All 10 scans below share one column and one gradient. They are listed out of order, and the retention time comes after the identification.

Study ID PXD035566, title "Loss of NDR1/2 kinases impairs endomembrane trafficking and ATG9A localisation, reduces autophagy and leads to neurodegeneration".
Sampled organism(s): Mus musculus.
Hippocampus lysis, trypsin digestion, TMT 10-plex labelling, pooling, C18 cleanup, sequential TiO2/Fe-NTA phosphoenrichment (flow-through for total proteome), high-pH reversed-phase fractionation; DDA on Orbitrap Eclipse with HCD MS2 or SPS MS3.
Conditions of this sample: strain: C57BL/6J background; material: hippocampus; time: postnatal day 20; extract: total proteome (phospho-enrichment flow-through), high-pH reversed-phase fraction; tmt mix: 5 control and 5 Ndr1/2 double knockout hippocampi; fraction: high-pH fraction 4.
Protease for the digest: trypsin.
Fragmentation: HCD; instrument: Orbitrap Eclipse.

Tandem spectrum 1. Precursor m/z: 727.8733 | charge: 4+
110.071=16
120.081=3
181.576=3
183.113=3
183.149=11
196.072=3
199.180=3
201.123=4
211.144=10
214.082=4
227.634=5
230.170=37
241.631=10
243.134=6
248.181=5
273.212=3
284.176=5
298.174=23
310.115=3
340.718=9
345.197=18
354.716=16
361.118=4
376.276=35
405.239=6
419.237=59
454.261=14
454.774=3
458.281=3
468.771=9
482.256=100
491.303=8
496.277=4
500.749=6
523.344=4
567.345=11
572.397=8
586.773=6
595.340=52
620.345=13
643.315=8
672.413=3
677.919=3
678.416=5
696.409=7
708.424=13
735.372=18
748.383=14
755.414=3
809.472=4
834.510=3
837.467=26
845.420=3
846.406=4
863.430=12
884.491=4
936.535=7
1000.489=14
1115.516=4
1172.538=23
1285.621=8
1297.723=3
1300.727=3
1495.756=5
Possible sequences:
#1 (tmt)-DHIIEVVGSSM(ox)PLIGDHQDEDK(tmt) 0.99
Fragment matches: 110.07 [Imm-H]; 183.15 [PL-CO internal]; 211.14 [PL internal]; 230.17 [intact tag]; 241.63 [b2^2]; 243.13 [IE internal]; 298.17 [b3^2]; 310.12 [GDH internal]; 345.20 [b1]; 354.72 [b4^2]; 376.28 [y1]; 419.24 [b5^2]; 454.26 [a2]; 468.77 [b6^2]; 482.26 [b2]; 491.30 [y2]; 496.28 [PLIGD internal]; 500.75 [y6^2]; 567.35 [a3]; 586.77 [y8^2]; 595.34 [b3]; 620.35 [y3]; 643.32 [y9^2]; 708.42 [b4]; 735.37 [y4]; 748.38 [y11^2]; 809.47 [a5]; 837.47 [b5]; 845.42 [y5-H2O]; 846.41 [y5-NH3]; 863.43 [y5]; 936.54 [b6]; 1000.49 [y6]; 1115.52 [y7]; 1172.54 [y8]; 1285.62 [y9]; 1495.76 [y11]
RT: 85.1 min

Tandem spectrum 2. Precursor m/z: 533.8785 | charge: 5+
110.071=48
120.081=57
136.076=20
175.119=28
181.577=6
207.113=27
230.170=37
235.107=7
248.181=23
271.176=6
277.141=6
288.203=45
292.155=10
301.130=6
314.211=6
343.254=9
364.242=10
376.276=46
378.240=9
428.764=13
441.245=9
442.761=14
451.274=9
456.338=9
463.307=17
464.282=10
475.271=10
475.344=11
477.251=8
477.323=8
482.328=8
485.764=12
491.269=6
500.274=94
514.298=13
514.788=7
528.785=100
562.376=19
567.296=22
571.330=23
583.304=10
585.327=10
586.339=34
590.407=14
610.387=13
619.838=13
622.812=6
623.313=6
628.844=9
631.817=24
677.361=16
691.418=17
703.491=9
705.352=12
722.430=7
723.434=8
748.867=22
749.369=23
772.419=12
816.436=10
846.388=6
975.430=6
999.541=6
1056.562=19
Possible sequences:
#1 (tmt)-RLQQEDGISFEYHRYPELR 0.99
Fragment matches: 110.07 [Imm-H]; 120.08 [Imm-F]; 136.08 [Imm-Y]; 175.12 [y1]; 207.11 [SF-CO internal]; 230.17 [intact tag]; 235.11 [SF internal]; 271.18 [y2-NH3]; 288.20 [y2]; 301.13 [YH internal]; 314.21 [b3^2]; 378.24 [b4^2]; 442.76 [b5^2]; 477.25 [y7-NH3^2]; 482.33 [b2-NH3]; 485.76 [y7^2]; 491.27 [b6-H2O^2]; 500.27 [b6^2]; 514.30 [y4]; 528.79 [b7^2]; 567.30 [y8^2]; 585.33 [b8^2]; 610.39 [b3-NH3]; 619.84 [b9-H2O^2]; 622.81 [y9-H2O^2]; 623.31 [y9-H2O^2 13C]; 628.84 [b9^2]; 631.82 [y9^2]; 677.36 [y5]; 705.35 [y10^2]; 748.87 [y11^2]; 749.37 [y11^2 13C]; 816.44 [y6-NH3]; 999.54 [b6]; 1056.56 [b7]
Probably co-isolated: (tmt)-LQDWHEVSK(tmt), 3+, precursor 533.97. Ions: 376.28 [y1]; 463.31 [y2]; 562.38 [y3]; 586.34 [b3]; 691.42 [y4]; 772.42 [b4]
RT: 66.2 min

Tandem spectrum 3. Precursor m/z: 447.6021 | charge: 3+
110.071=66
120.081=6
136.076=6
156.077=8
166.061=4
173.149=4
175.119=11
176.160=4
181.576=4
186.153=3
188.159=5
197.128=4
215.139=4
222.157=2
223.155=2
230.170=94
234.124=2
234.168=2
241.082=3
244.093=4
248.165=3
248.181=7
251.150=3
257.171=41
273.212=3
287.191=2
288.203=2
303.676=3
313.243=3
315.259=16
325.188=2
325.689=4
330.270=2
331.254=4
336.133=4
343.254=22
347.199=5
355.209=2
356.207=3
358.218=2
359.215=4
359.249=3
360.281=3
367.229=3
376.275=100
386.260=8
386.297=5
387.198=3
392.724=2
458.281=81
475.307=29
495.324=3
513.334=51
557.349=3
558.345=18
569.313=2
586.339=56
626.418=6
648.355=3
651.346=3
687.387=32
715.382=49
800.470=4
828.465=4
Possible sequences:
#1 (tmt)-IDQEIHK(tmt) 0.99
Fragment matches: 110.07 [Imm-H]; 223.16 [IH-CO internal]; 230.17 [intact tag]; 244.09 [DQ internal]; 251.15 [IH internal]; 257.17 [y2^2]; 315.26 [a1]; 343.25 [b1]; 359.25 [y1-NH3]; 376.28 [y1]; 458.28 [b2]; 495.32 [y2-H2O]; 513.33 [y2]; 558.35 [a3]; 569.31 [b3-NH3]; 586.34 [b3]; 626.42 [y3]; 687.39 [a4]; 715.38 [b4]; 800.47 [a5]; 828.47 [b5]
RT: 48.8 min

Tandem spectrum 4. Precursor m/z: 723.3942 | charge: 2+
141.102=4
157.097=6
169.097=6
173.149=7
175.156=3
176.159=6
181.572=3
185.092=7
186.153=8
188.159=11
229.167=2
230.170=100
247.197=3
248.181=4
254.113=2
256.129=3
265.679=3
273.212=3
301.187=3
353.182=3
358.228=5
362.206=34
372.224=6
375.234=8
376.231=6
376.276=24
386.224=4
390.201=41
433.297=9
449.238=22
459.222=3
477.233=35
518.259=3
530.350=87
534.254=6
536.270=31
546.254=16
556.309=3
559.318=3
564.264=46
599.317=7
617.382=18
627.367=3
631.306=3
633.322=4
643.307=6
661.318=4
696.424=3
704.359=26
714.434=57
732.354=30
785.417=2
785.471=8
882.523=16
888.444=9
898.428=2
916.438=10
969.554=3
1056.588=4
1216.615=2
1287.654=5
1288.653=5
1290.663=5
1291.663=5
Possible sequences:
#1 (tmt)-C(cam)SSPAPSPGK(tmt) 0.99
Fragment matches: 141.10 [PA-CO internal]; 157.10 [SP-CO internal]; 169.10 [PA internal]; 185.09 [SP internal]; 230.17 [intact tag]; 256.13 [SPA internal]; 353.18 [SPAP internal]; 362.21 [a1]; 376.28 [y1]; 390.20 [b1]; 433.30 [y2]; 449.24 [a2]; 459.22 [b2-H2O]; 477.23 [b2]; 530.35 [y3]; 536.27 [a3]; 546.25 [b3-H2O]; 564.26 [b3]; 617.38 [y4]; 633.32 [a4]; 643.31 [b4-H2O]; 661.32 [b4]; 696.42 [y5-H2O]; 704.36 [a5]; 714.43 [y5]; 732.35 [b5]; 785.47 [y6]; 882.52 [y7]; 888.44 [a7]; 898.43 [b7-H2O]; 916.44 [b7]; 969.55 [y8]; 1056.59 [y9]
RT: 32.8 min

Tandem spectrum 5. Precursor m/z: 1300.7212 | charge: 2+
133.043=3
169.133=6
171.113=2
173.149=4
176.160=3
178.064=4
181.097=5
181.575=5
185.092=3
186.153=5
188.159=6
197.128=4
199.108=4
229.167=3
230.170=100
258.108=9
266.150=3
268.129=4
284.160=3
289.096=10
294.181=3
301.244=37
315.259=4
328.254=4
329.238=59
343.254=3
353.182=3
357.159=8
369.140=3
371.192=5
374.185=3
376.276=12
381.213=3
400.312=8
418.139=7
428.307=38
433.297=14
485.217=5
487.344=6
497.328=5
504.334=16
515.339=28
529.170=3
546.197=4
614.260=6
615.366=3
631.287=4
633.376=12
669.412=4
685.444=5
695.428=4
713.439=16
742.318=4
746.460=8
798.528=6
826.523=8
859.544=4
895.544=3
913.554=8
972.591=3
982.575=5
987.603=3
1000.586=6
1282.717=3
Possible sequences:
#1 (tmt)-VVSPTISSPVC(cam)QEQLIEAGK(tmt) 0.99
Fragment matches: 133.04 [Imm-C(cam)]; 169.13 [PV-CO internal]; 171.11 [PT-CO internal]; 181.10 [PT-H2O internal]; 185.09 [SP internal]; 197.13 [PV internal]; 199.11 [PT internal]; 230.17 [intact tag]; 258.11 [QE internal]; 266.15 [VSP-H2O internal]; 284.16 [VSP internal]; 289.10 [C(cam)Q internal]; 301.24 [a1]; 329.24 [b1]; 353.18 [EQL-H2O internal]; 357.16 [PVC(cam) internal]; 371.19 [EQL internal]; 376.28 [y1]; 400.31 [a2]; 418.14 [C(cam)QE internal]; 428.31 [b2]; 433.30 [y2]; 485.22 [PVC(cam)Q internal]; 487.34 [a3]; 497.33 [b3-H2O]; 504.33 [y3]; 515.34 [b3]; 546.20 [C(cam)QEQ internal]; 614.26 [PVC(cam)QE internal]; 615.37 [y4-H2O]; 633.38 [y4]; 685.44 [a5]; 695.43 [b5-H2O]; 713.44 [b5]; 742.32 [PVC(cam)QEQ internal]; 746.46 [y5]; 798.53 [a6]; 826.52 [b6]; 859.54 [y6]; 895.54 [b7-H2O]; 913.55 [b7]; 972.59 [a8]; 982.58 [b8-H2O]; 987.60 [y7]; 1000.59 [b8]
RT: 109.8 min

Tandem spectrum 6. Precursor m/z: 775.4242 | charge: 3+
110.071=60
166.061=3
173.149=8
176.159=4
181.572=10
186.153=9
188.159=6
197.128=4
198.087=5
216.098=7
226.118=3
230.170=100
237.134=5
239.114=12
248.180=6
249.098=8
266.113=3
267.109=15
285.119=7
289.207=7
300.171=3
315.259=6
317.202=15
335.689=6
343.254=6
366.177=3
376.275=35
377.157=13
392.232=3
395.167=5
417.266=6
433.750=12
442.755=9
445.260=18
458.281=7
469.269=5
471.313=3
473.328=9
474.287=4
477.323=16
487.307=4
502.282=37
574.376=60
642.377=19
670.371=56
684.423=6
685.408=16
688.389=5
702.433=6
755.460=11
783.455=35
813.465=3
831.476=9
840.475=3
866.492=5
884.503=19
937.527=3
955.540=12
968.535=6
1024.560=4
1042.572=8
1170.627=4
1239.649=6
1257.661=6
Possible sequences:
#1 (tmt)-SQGPALTASQSVHEQPTK(tmt) 0.99
Fragment matches: 110.07 [Imm-H]; 198.09 [SQ-H2O internal]; 216.10 [SQ internal]; 226.12 [QP internal]; 230.17 [intact tag]; 237.13 [VH internal]; 239.11 [HE-CO internal]; 249.10 [HE-H2O internal]; 267.11 [HE internal]; 289.21 [a1]; 317.20 [b1]; 366.18 [VHE internal]; 376.28 [y1]; 377.16 [HEQ-H2O internal]; 395.17 [HEQ internal]; 417.27 [a2]; 445.26 [b2]; 474.29 [a3]; 477.32 [y2]; 502.28 [b3]; 574.38 [y3]; 642.38 [a5]; 670.37 [b5]; 684.42 [y4-H2O]; 685.41 [y4-NH3]; 702.43 [y4]; 755.46 [a6]; 783.46 [b6]; 813.47 [y5-H2O]; 831.48 [y5]; 866.49 [b7-H2O]; 884.50 [b7]; 937.53 [b8-H2O]; 955.54 [b8]; 968.54 [y6]; 1024.56 [b9-H2O]; 1042.57 [b9]; 1170.63 [b10]; 1239.65 [b11-H2O]; 1257.66 [b11]
RT: 43.3 min

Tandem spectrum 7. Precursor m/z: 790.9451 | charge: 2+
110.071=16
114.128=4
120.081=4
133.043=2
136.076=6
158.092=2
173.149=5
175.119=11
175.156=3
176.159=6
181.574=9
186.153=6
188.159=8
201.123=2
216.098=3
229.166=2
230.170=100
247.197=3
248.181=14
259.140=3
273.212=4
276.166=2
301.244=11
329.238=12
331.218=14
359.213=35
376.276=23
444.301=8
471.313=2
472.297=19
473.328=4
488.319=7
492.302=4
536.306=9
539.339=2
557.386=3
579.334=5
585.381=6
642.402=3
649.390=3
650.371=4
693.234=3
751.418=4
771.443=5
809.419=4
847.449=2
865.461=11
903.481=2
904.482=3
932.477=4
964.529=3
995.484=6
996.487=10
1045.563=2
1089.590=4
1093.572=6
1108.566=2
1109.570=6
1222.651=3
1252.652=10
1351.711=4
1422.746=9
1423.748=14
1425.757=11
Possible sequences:
#1 (tmt)-VYSATNVELVTR 0.99
Fragment matches: 136.08 [Imm-Y]; 158.09 [y1-NH3]; 175.12 [y1]; 230.17 [intact tag]; 259.14 [y2-NH3]; 276.17 [y2]; 301.24 [a1]; 329.24 [b1]; 488.32 [y4]; 492.30 [b2]; 579.33 [b3]; 650.37 [b4]; 751.42 [b5]; 847.45 [b6-H2O]; 865.46 [b6]; 964.53 [b7]; 1089.59 [y10]; 1093.57 [b8]; 1252.65 [y11]
RT: 81.0 min

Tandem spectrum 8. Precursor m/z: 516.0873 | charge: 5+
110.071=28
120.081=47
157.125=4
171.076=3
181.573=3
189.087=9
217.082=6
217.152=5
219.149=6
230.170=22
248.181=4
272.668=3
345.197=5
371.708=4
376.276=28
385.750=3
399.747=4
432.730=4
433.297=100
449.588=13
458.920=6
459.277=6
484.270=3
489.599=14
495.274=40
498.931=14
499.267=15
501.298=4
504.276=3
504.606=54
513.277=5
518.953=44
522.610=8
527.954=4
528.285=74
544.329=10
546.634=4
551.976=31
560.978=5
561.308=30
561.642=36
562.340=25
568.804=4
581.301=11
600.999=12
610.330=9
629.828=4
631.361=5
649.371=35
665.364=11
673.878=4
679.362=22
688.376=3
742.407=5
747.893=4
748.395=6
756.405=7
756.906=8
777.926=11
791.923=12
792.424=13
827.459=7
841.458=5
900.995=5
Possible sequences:
#1 (tmt)-DRPHEGTRPVHAVFVSEGK(tmt) 0.99
Fragment matches: 110.07 [Imm-H]; 120.08 [Imm-F]; 189.09 [SE-CO internal]; 217.08 [SE internal]; 217.15 [y2^2]; 230.17 [intact tag]; 272.67 [y3-H2O^2]; 345.20 [b1]; 376.28 [y1]; 432.73 [b5^2]; 433.30 [y2]; 458.92 [b10^3]; 484.27 [b2-NH3]; 501.30 [b2]; 504.61 [b11^3]; 528.29 [b12^3]; 544.33 [y3-H2O]; 561.31 [b13^3]; 561.64 [b13^3 13C]; 562.34 [y3]; 581.30 [b8-NH3^2]; 610.33 [b14^3]; 629.83 [b9-NH3^2]; 631.36 [y4-H2O]; 649.37 [y4]; 679.36 [b10-NH3^2]; 747.89 [b11-NH3^2]; 748.40 [b11-NH3^2 13C]; 756.41 [b11^2]; 756.91 [b11^2 13C]; 791.92 [b12^2]; 792.42 [b12^2 13C]; 841.46 [b13^2]
RT: 33.8 min

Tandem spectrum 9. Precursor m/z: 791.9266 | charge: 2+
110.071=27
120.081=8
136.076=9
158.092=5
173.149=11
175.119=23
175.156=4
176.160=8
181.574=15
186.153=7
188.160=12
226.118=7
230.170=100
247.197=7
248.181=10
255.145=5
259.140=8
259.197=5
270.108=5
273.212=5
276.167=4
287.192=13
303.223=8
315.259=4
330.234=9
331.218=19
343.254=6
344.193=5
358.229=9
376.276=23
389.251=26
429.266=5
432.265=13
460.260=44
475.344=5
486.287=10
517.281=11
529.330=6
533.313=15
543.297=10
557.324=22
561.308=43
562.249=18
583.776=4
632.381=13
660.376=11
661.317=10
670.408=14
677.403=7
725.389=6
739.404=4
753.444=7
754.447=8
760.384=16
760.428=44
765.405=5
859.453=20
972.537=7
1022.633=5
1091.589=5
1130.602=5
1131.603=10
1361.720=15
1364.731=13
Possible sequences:
#1 (tmt)-GAAGALM(ox)VYDITR 0.99
Fragment matches: 136.08 [Imm-Y]; 158.09 [y1-NH3]; 175.12 [y1]; 230.17 [intact tag]; 259.14 [y2-NH3]; 259.20 [a1]; 276.17 [y2]; 287.19 [b1]; 330.23 [a2]; 358.23 [b2]; 389.25 [y3]; 429.27 [b3]; 486.29 [b4]; 529.33 [a5]; 557.32 [b5]; 670.41 [b6]; 753.44 [b7-CH4SO]; 1130.60 [b10-CH4SO]
RT: 89.2 min

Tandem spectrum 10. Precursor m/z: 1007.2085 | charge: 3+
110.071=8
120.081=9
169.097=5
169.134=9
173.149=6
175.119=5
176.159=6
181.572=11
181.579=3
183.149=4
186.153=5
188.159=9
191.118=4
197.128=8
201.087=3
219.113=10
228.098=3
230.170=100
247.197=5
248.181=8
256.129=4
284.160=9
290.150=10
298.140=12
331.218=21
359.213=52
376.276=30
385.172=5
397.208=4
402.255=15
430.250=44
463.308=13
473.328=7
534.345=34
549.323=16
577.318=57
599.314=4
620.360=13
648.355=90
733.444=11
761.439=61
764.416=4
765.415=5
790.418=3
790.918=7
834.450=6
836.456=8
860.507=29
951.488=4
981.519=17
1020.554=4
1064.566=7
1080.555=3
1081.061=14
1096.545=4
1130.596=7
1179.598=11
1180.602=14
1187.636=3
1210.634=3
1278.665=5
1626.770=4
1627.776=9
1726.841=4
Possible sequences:
#1 (tmt)-EAFAIVPVSPAEVRDLDFANDASK(tmt) 0.99
Fragment matches: 120.08 [Imm-F]; 169.10 [PA internal]; 169.13 [VP-CO internal]; 191.12 [AF-CO internal]; 197.13 [VP internal]; 201.09 [AE internal]; 219.11 [AF internal]; 230.17 [intact tag]; 256.13 [SPA internal]; 284.16 [PVS internal]; 290.15 [AFA internal]; 298.14 [PAE internal]; 331.22 [a1]; 359.21 [b1]; 376.28 [y1]; 385.17 [SPAE internal]; 397.21 [PAEV internal]; 402.26 [a2]; 430.25 [b2]; 463.31 [y2]; 534.35 [y3]; 549.32 [a3]; 577.32 [b3]; 620.36 [a4]; 648.36 [b4]; 733.44 [a5]; 761.44 [b5]; 790.42 [y12^2]; 834.45 [y6]; 860.51 [b6]; 981.52 [y7]; 1080.56 [y18^2]; 1096.55 [y8]
RT: 135.1 min